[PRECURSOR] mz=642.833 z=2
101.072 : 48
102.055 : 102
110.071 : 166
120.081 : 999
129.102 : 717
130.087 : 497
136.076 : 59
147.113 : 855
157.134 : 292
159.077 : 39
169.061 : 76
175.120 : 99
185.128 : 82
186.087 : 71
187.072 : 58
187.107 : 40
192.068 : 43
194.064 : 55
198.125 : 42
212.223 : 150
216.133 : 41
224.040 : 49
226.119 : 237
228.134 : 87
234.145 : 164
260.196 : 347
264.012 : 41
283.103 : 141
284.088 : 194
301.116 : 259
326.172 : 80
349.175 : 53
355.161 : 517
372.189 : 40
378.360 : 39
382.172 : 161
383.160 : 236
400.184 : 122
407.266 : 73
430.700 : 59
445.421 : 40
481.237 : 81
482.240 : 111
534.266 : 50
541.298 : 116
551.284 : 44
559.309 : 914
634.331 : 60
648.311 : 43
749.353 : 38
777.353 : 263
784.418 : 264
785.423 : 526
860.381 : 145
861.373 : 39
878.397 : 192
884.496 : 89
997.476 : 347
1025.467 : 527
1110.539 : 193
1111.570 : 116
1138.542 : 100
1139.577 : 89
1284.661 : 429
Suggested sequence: RETFNETFLK
Match confidence: 0.99
Modifications: none
Elemental formula: C58H89N15O18
Explained intensity: 49%
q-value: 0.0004
Protein: Uroporphyrinogen decarboxylase (hemE, P32395)
Protein's organism: Bacillus subtilis
Identified fragments: 120.081 F immonium; 147.113 y1; 129.102 y1-18; 1025.467 b8; 130.087 y1-17; 1284.661 precursor; 260.196 y2; 997.476 a8; 777.353 b6; 1110.539 y9-18; 878.397 b7; 860.381 b7-18; 102.055 E immonium; 1138.542 b9; 407.266 y3; 430.700 b7-18^2; 534.266 b4; 648.311 b5; 861.373 b7-17; 749.353 a6

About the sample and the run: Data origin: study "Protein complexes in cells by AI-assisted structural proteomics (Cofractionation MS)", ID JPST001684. The sample material stems from Bacillus subtilis subsp. subtilis str. 168. Conditions of this sample: strain: 168. The proteins underwent trypsin digestion. Which instrument? Q Exactive.